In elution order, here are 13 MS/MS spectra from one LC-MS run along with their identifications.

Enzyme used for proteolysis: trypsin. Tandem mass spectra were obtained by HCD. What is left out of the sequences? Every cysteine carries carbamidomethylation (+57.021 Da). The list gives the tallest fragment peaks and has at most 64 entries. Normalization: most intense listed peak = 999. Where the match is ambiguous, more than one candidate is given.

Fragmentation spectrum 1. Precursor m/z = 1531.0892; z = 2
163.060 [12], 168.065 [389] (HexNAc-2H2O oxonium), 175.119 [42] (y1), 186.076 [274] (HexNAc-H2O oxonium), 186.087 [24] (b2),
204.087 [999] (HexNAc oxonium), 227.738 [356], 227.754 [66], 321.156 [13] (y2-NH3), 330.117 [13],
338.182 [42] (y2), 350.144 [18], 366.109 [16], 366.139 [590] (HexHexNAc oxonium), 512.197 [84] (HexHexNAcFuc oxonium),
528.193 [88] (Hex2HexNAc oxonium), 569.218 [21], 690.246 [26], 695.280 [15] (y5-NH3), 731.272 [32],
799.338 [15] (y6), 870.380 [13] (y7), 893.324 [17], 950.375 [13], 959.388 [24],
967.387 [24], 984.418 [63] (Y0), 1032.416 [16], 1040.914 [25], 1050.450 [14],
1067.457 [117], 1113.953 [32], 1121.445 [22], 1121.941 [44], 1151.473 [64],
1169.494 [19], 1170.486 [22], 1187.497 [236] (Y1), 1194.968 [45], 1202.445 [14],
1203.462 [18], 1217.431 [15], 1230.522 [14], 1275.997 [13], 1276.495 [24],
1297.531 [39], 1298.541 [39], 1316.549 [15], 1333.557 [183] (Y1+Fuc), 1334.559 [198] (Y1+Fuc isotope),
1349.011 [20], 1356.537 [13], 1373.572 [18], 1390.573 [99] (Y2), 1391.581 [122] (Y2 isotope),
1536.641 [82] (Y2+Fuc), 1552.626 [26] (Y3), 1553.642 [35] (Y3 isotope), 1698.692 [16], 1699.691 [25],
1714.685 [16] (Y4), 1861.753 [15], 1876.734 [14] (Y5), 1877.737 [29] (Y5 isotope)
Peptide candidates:
  NASNMEYR with an N-glycan of about 2077 Da, composition not settled | 90%

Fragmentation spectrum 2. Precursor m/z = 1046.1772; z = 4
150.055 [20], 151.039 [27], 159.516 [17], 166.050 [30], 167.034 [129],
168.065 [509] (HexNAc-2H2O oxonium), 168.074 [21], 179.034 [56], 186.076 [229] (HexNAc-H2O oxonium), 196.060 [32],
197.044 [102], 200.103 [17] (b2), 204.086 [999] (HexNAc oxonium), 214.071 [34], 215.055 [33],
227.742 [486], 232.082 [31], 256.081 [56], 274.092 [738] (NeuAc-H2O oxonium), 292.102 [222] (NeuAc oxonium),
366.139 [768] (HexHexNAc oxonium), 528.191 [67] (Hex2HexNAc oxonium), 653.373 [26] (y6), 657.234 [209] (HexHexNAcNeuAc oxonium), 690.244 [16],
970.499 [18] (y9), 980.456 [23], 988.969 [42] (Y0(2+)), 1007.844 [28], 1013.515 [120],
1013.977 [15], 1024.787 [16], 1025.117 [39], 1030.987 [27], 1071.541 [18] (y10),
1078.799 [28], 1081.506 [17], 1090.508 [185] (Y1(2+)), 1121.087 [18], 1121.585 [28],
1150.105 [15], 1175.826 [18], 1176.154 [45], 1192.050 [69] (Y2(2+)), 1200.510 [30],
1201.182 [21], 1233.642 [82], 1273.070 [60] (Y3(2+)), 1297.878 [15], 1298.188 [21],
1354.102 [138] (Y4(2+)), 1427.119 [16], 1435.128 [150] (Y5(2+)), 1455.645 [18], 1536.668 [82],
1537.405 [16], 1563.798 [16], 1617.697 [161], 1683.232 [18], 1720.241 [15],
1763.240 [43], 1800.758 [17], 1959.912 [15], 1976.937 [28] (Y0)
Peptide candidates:
  AQEAGYTN(HexNAc4Hex5NeuAc2)ATTTDQHGLAK | 90%
Mods: an N-glycan of composition HexNAc4Hex5NeuAc2 on N8
Chemical formula: C166H265N31O93
Order not fixed by the main ion series: A1-Q2, E3-A9, T11-D13, Q14-K19

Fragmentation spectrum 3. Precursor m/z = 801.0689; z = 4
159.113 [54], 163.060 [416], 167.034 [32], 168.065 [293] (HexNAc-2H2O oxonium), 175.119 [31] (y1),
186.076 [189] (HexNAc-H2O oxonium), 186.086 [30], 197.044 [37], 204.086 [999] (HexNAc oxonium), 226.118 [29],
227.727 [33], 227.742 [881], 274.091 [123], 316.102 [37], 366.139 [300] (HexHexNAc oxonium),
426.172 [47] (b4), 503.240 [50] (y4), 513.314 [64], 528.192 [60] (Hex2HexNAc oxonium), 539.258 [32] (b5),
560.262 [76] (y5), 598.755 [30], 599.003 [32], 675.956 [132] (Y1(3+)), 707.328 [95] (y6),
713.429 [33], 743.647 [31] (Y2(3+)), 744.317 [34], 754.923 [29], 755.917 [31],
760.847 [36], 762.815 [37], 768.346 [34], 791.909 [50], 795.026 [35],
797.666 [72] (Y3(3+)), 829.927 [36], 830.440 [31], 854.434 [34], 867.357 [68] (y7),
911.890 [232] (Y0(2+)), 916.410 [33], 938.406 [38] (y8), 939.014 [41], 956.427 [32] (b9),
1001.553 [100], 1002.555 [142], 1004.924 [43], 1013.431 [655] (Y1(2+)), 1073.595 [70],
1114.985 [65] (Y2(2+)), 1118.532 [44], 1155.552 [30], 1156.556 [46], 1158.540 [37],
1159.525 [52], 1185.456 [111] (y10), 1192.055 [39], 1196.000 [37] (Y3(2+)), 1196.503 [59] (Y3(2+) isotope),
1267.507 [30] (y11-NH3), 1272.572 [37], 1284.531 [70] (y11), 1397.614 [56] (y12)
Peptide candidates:
  NSSHLVCSACFGPCAR carrying about 1378 Da of N-glycan of unsettled composition | 90%

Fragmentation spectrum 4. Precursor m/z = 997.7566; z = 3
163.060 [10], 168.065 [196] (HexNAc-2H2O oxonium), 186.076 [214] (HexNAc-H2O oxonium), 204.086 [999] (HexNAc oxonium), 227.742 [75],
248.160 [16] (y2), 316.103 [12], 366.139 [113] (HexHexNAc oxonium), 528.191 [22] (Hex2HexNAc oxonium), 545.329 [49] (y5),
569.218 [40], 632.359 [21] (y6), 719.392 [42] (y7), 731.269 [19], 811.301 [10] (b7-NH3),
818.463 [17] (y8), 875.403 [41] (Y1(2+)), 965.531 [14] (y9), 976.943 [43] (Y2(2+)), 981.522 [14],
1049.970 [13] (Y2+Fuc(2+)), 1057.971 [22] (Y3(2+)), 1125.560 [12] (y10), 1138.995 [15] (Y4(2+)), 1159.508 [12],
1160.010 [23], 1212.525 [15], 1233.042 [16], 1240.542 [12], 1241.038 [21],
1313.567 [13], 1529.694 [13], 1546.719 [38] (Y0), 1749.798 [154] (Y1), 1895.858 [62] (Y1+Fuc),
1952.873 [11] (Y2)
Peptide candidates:
  GN(HexNAc4Hex3Fuc1)YSCFVSSPSITK | 90%
Mods: an N-glycan of composition HexNAc4Hex3Fuc1 on N2
Chemical formula: C123H195N21O62S
Order not fixed by the main ion series: G1-S4, P10-I12, T13-K14

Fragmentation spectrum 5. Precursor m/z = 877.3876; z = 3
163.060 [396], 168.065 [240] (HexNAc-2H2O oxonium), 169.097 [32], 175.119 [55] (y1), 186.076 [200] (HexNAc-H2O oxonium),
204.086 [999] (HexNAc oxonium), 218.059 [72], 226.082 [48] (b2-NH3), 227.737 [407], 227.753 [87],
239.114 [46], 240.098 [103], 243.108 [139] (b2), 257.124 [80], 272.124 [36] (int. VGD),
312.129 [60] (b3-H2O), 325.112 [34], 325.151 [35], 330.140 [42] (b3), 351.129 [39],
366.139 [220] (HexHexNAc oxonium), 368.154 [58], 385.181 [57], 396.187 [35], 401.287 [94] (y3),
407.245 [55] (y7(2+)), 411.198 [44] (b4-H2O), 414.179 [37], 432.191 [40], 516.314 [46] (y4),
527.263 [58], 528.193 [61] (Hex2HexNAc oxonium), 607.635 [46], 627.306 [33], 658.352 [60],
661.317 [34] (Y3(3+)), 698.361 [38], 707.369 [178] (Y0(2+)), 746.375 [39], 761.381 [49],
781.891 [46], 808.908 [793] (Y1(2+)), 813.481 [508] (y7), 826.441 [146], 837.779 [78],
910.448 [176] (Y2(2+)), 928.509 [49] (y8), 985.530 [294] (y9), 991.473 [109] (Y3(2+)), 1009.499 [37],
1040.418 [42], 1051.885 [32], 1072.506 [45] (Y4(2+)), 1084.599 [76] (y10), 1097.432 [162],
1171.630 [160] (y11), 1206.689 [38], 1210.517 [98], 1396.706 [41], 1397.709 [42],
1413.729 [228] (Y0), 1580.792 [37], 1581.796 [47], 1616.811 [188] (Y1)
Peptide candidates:
  N(HexNAc2Hex5)QSVGDPTVDLIR | 90%
Mods: an N-glycan of composition HexNAc2Hex5 on N1
Chemical formula: C105H176N20O57
Order not fixed by the main ion series: N1-Q2, P7-V9

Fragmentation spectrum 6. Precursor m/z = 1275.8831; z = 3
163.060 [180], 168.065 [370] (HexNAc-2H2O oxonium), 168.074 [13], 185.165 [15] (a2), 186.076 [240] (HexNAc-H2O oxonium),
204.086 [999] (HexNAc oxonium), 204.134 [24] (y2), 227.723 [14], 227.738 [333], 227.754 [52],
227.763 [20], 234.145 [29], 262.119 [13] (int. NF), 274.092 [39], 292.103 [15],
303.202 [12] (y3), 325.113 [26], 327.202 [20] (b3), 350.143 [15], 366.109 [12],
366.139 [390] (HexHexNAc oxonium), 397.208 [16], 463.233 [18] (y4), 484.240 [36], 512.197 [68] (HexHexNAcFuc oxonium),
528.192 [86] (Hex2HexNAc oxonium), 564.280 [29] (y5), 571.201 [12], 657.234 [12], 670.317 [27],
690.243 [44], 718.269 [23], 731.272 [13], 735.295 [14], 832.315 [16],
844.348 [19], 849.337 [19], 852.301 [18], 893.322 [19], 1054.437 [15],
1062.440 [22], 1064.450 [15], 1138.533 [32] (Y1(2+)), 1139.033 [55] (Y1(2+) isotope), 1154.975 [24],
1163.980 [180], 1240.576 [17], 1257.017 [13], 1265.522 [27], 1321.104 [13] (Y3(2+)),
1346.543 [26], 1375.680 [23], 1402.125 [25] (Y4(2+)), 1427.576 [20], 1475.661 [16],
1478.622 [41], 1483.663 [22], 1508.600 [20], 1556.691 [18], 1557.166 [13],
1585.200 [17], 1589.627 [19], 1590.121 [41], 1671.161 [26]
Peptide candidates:
  VINFYAGANQSMNVTCVGK plus an N-glycan near 1753 Da; its composition is open | 90%

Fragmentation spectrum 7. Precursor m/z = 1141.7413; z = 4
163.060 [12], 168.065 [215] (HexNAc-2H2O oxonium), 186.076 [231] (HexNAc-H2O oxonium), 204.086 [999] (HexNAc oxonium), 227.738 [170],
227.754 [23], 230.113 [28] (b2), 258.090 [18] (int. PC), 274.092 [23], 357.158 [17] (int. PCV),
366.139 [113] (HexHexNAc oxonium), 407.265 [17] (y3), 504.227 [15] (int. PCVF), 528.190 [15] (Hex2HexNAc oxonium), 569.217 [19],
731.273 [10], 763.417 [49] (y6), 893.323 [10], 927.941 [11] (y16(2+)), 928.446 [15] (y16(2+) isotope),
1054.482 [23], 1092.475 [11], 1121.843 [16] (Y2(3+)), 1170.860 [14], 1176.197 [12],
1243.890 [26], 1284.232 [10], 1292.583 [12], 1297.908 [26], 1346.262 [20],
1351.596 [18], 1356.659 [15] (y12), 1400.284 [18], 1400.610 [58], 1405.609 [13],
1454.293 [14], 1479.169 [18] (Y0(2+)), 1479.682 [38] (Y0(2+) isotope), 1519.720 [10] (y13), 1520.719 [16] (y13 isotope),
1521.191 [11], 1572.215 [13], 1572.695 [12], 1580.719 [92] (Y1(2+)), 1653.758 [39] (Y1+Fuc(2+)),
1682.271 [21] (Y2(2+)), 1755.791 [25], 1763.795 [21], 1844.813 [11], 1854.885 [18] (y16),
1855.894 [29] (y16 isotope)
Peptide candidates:
  TQLGN(HexNAc4Hex4Fuc1)CSGIGDPTHYGYSTGQPCVFIK | 90%
Mods: an N-glycan of composition HexNAc4Hex4Fuc1 on N5
Chemical formula: C190H295N39O86S2
Order not fixed by the main ion series: T1-Q2, L3-D11, P12-H14, G16-Q21, P22-V24, F25-K27

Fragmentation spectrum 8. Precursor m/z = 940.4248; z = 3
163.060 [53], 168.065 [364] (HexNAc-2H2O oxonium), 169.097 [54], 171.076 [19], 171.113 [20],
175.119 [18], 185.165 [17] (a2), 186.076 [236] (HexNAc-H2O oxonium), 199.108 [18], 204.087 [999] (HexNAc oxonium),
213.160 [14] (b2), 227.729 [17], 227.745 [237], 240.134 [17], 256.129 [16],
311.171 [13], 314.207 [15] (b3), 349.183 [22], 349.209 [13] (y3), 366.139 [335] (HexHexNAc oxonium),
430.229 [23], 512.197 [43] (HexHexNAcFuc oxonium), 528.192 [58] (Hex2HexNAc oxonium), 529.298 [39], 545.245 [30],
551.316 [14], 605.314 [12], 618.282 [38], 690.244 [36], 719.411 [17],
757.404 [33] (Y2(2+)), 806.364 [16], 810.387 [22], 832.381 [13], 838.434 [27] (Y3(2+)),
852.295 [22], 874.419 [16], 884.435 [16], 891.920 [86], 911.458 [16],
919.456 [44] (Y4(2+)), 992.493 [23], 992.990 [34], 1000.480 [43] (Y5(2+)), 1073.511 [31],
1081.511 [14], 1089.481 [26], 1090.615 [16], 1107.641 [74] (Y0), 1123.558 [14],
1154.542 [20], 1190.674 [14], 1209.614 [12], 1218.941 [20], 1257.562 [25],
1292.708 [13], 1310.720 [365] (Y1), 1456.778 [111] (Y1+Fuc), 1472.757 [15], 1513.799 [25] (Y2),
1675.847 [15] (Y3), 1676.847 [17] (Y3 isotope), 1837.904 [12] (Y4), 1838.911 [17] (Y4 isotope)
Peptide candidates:
  VLTLANFTTK, glycosylated (about 1712 Da of glycan, composition uncertain) | 90%

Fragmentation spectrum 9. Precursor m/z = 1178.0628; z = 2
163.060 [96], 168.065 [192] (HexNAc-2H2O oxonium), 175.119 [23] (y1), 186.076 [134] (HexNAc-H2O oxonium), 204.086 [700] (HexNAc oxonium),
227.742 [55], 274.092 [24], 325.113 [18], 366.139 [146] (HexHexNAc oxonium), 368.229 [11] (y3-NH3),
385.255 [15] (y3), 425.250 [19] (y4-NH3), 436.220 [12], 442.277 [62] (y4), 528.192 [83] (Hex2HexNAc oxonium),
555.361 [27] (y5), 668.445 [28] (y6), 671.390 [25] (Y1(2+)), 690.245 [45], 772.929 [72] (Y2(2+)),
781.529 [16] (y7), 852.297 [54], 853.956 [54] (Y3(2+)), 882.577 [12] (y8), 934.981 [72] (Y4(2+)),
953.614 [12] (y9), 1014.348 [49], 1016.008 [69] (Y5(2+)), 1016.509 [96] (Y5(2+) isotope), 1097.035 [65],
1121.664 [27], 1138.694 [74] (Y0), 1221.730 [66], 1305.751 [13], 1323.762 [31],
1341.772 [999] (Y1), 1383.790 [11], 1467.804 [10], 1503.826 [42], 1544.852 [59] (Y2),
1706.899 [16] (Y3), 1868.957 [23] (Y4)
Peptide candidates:
  AN(HexNAc2Hex5)ATLLLGPLR | 90%
Mods: an N-glycan of composition HexNAc2Hex5 on N2
Chemical formula: C97H167N17O49
Order not fixed by the main ion series: A1-N2, P9-L10

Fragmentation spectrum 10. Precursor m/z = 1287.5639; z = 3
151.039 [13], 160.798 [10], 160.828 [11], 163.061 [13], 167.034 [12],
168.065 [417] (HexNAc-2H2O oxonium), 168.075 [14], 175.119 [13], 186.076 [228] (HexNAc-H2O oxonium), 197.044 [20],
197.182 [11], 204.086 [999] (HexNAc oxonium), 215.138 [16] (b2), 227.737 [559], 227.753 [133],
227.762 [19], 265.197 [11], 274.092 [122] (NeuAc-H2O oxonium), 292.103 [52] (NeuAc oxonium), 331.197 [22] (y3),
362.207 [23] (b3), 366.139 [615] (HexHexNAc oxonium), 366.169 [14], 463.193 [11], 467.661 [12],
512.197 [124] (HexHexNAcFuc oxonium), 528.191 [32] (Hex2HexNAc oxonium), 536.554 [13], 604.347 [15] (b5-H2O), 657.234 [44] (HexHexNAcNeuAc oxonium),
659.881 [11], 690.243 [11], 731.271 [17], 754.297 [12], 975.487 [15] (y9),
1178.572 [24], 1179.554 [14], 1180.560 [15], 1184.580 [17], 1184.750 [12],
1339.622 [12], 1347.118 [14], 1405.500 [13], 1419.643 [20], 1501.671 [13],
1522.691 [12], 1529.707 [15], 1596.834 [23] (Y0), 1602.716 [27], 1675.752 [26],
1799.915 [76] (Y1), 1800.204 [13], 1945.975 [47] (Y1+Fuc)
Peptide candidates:
  TLFLFPN(HexNAc5Hex5Fuc1NeuAc1)QTGFPSK at M+1 | 90%
Mods: an N-glycan of composition HexNAc5Hex5Fuc1NeuAc1 on N7
Chemical formula: C164H255N23O82
Order not fixed by the main ion series: T1-L2, L4-F5, P6-F11, P12-K14

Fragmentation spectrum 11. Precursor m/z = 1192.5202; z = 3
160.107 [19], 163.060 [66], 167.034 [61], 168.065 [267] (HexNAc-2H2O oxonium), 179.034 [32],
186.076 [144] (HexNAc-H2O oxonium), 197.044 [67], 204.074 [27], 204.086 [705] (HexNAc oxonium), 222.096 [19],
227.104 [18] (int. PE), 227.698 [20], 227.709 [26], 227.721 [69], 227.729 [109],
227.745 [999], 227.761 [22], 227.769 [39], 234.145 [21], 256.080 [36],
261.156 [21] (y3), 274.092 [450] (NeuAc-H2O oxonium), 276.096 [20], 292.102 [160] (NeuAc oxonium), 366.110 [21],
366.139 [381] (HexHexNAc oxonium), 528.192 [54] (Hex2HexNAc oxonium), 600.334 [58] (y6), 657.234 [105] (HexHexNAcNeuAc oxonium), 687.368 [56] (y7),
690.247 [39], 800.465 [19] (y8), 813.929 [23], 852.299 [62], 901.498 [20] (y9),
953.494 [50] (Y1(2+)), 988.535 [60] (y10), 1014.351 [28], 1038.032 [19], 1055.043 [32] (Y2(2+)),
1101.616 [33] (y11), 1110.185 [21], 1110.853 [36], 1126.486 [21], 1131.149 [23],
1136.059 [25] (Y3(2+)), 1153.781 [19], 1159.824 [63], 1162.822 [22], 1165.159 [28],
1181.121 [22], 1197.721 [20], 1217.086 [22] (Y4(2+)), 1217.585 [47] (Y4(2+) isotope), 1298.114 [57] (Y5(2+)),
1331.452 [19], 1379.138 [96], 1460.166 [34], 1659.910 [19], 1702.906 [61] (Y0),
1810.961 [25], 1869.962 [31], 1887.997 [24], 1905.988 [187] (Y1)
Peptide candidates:
  N(HexNAc3Hex6NeuAc1)CTLLLSTLSPELGGK | 90%
Mods: an N-glycan of composition HexNAc3Hex6NeuAc1 on N1
Chemical formula: C144H243N23O78S
Order not fixed by the main ion series: N1-L5, P11-L13, G14-K16

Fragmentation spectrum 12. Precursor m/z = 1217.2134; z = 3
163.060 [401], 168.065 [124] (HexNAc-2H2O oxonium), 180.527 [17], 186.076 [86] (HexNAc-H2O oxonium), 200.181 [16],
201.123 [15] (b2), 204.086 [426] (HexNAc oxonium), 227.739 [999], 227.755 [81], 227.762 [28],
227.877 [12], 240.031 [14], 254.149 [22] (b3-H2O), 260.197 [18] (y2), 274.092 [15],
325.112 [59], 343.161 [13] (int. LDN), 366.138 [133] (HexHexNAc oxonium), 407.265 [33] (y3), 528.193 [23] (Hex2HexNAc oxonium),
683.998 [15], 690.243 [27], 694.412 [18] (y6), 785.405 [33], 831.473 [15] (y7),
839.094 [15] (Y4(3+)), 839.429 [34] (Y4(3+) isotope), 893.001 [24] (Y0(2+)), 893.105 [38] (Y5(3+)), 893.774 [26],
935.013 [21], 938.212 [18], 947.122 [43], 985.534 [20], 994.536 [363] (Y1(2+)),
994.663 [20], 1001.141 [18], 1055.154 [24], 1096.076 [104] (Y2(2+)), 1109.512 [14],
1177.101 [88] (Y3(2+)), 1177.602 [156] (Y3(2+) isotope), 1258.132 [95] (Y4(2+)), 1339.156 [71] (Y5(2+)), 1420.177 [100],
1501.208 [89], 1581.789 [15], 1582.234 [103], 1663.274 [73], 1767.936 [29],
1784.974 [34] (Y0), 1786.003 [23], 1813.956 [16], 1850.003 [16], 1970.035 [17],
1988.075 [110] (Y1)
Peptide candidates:
  LSALDNLLN(HexNAc2Hex9)HSSIFLK | 90%
Mods: an N-glycan of composition HexNAc2Hex9 on N9
Chemical formula: C151H249N23O79
Order not fixed by the main ion series: L1-S2, A3-N9, S11-I13, L15-K16

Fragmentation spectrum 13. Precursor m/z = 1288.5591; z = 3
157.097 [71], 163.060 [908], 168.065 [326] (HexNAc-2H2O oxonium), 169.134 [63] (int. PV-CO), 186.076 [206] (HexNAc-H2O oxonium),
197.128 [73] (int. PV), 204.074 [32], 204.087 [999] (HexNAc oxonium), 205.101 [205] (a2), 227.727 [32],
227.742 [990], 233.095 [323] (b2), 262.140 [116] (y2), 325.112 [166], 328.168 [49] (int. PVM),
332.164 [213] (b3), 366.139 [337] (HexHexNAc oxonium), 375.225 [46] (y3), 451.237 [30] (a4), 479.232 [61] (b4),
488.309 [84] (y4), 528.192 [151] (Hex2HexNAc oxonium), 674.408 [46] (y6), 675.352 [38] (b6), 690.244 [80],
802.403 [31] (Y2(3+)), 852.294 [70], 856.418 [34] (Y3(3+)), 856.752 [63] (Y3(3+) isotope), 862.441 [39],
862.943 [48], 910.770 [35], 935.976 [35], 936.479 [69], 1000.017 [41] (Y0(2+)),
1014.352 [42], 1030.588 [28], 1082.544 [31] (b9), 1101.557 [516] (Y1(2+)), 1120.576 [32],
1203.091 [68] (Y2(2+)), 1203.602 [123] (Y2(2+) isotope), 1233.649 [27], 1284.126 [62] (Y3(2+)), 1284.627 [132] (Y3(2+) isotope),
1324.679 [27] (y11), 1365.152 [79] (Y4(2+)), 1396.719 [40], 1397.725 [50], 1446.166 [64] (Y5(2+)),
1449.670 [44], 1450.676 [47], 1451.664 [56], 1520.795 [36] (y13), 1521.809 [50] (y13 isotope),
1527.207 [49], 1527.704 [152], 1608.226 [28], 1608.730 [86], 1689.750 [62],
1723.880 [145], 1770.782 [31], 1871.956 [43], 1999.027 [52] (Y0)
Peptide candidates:
  TMVFPVMYLN(HexNAc2Hex9)ESVLIDK | 90%
Mods: an N-glycan of composition HexNAc2Hex9 on N10
Chemical formula: C162H263N21O81S2
Order not fixed by the main ion series: T1-M2, P5-V6, M7-L9, N10-E11, S12-V13, D16-K17